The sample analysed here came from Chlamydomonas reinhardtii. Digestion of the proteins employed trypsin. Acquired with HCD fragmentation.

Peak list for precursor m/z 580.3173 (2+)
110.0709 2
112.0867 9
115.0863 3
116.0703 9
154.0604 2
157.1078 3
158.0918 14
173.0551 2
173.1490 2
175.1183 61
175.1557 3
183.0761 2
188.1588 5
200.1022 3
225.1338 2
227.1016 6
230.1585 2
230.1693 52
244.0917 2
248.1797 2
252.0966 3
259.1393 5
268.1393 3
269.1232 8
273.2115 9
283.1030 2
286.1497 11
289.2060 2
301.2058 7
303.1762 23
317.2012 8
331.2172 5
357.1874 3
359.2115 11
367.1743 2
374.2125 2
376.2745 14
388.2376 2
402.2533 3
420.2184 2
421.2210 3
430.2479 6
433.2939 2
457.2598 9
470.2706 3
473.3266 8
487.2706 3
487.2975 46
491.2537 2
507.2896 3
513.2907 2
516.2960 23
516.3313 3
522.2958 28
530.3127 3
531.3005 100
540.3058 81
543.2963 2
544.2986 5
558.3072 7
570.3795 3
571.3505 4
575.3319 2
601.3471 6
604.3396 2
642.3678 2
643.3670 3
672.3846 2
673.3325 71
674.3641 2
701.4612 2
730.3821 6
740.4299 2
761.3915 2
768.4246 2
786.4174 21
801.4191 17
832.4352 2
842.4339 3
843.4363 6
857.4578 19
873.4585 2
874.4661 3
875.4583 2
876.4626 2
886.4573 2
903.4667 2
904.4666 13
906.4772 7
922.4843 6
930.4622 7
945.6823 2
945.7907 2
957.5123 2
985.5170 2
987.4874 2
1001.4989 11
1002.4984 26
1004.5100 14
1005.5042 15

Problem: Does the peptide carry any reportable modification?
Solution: Yes, modified as follows: a TMT 6/10/11-plex tag on the N-terminus.

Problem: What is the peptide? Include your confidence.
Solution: [+229.1629]-EAGADLAQR (confidence 0.99)

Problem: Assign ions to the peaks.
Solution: 175.1183 y(1)+, 303.1762 y(2)+, 374.2125 y(3)+, 487.2975 y(4)+, 730.3821 y(7)+, 801.4191 y(8)+, 359.2115 b(1)+, 430.2479 b(2)+, 487.2706 b(3)+, 558.3072 b(4)+, 673.3325 b(5)+, 786.4174 b(6)+, 857.4578 b(7)+, 985.5170 b(8)+, 157.1078 y(1)-H2O+, 158.0918 y(1)-NH3+, 286.1497 y(2)-NH3+, 357.1874 y(3)-NH3+, 470.2706 y(4)-NH3+, 331.2172 a(1)+, 402.2533 a(2)+, 530.3127 a(4)+, 957.5123 a(8)+, 200.1022 AQ internal, 244.0917 GAD internal, 112.0867 immonium R-NH3, 230.1693 intact tag

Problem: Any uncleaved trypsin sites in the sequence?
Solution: It has none.

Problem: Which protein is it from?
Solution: Uncharacterized protein (CHLRE_03g177650v5, A0A2K3DXH6), residues 1953 to 1961.